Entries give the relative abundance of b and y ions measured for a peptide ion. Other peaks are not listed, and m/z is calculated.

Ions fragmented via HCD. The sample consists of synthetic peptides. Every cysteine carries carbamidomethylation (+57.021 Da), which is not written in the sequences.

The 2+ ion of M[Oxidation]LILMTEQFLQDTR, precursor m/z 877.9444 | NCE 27
175.119 53 y1+
261.127 500 b2+
276.167 237 y2+
374.211 999 b3+
391.194 131 y3+
487.295 210 b4+
519.252 158 y4+
618.335 79 b5+
632.336 131 y5+
691.343 53 y11++
747.885 26 y12++
779.405 158 y6+
907.463 158 y7+
1036.506 210 y8+
1123.553 53 b9+
1137.553 579 y9+
1268.594 631 y10+
1381.678 841 y11+
1479.722 53 b12+
1494.762 237 y12+

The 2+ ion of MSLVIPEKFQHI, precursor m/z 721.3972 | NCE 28
219.080 60 b2+
269.161 110 y2+
332.164 300 b3+
397.219 20 y3+
431.232 380 b4+
449.743 70 y7++
506.285 50 y8++
544.316 80 b5+
612.361 40 y10++
655.850 60 b11++
672.383 50 y5+
801.425 30 y6+
898.478 999 y7+
1011.562 280 y8+
1110.631 90 y9+
1173.634 50 b10+

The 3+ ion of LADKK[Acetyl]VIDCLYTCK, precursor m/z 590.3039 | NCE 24
147.113 110 y1+
185.128 260 b2+
286.131 40 y4++
300.155 30 b3+
307.143 150 y2+
342.673 30 y5++
349.216 210 b6++
405.758 160 b7++
408.191 420 y3+
422.688 170 y6++
463.271 300 b8++
480.202 100 y7++
536.744 90 y8++
543.287 190 b9++
571.254 979 y4+
598.356 160 b5+
599.829 80 b10++
684.339 370 y5+
697.424 749 b6+
735.378 30 y11++
792.892 999 y12++
810.508 210 b7+
828.410 899 y13++
844.369 450 y6+
925.535 120 b8+
959.396 909 y7+
1072.480 210 y8+
1085.566 120 b9+
1341.654 40 y10+

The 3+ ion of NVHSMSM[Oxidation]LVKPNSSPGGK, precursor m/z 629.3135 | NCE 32
147.113 110 y1+
204.134 140 y2+
214.119 50 b2+
261.156 50 y3+
351.178 110 b3+
358.208 210 y4+
372.188 190 y8++
436.235 130 y9++
532.273 80 y6+
646.315 90 y7+
743.368 999 y8+
768.381 220 y15++
803.317 160 b7+
836.911 190 y16++
871.463 130 y9+
916.402 200 b8+
970.532 70 y10+
1015.470 200 b9+

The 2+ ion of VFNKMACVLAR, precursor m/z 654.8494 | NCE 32
175.119 120 y1+
246.156 60 y2+
247.144 250 b2+
359.240 60 y3+
361.187 100 b3+
458.309 50 y4+
474.760 150 y8++
489.282 40 b4+
531.781 290 y9++
532.275 130 b9++
605.315 260 y10++
618.339 220 y5+
620.323 100 b5+
689.376 799 y6+
691.360 40 b6+
820.417 999 y7+
851.390 20 b7+
948.512 280 y8+
950.459 20 b8+
1062.555 360 y9+
1063.543 160 b9+
1209.623 20 y10+

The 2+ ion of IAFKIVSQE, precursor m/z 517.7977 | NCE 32
148.060 539 y1+
185.128 999 b2+
276.119 140 y2+
332.197 140 b3+
363.151 180 y3+
460.292 440 b4+
462.219 90 y4+
573.376 270 b5+
672.444 350 b6+
703.398 340 y6+
759.476 200 b7+
850.467 799 y7+
887.535 80 b8+
921.504 589 y8+

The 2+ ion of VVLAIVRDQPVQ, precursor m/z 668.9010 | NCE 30
147.076 770 y1+
199.144 999 b2+
246.145 104 y2+
312.228 500 b3+
343.198 500 y3+
383.265 291 b4+
742.384 250 y6+
841.453 541 y7+
954.537 500 y8+
994.604 937 b9+
1025.574 541 y9+
1138.658 645 y10+
1190.726 333 b11+

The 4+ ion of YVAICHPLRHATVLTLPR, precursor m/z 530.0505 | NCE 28
175.119 10 y1+
263.139 80 b2+
272.172 20 y2+
385.256 10 y3+
486.303 60 y4+
504.303 30 y9++
557.647 80 y14+++
595.342 80 y15+++
599.388 50 y5+
619.021 999 y16+++
624.327 10 b10++
652.044 190 y17+++
687.422 170 y12++
698.456 20 y6+
710.369 20 b12++
755.952 70 y13++
799.504 30 y7+
835.967 70 y14++
870.541 10 y8+

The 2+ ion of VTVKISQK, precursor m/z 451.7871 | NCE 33
147.113 619 y1+
201.123 569 b2+
275.171 110 y2+
302.195 150 y5++
351.729 240 y6++
362.203 569 y3+
402.253 729 y7++
428.287 70 b4+
475.287 679 y4+
541.371 110 b5+
603.382 999 y5+
628.403 60 b6+
702.451 849 y6+
756.461 50 b7+
803.499 539 y7+

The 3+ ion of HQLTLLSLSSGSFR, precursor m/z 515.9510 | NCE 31
175.119 70 y1+
266.125 100 b2+
322.187 40 y2+
353.716 20 b6++
379.209 60 b3+
397.232 90 b7++
409.219 40 y3+
466.241 290 y4+
480.257 120 b4+
497.290 20 b9++
553.273 450 y5+
593.341 450 b5+
640.305 999 y6+
706.425 230 b6+
753.389 150 y7+
793.457 210 b7+
840.421 240 y8+

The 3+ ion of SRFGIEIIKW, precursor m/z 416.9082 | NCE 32
205.097 60 y1+
223.642 10 y3++
224.619 10 b4++
244.140 100 b2+
280.184 20 y4++
333.192 579 y2+
391.209 50 b3+
446.276 230 y3+
448.230 999 b4+
559.360 110 y4+
561.314 470 b5+
688.403 80 y5+
690.357 400 b6+
803.441 30 b7+

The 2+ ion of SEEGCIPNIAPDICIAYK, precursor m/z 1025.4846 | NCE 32
147.113 40 y1+
217.082 240 b2+
310.176 90 y2+
346.124 210 b3+
381.213 130 y3+
403.146 130 b4+
494.297 90 y4+
563.177 220 b5+
654.328 200 y5+
676.261 90 b6+
687.858 40 y12++
744.400 20 y13++
767.412 220 y6+
882.439 50 y7+
887.356 30 b8+
979.492 729 y8+
1000.440 40 b9+
1050.529 440 y9+
1163.613 90 y10+
1277.656 60 y11+
1374.709 999 y12+
1487.793 50 y13+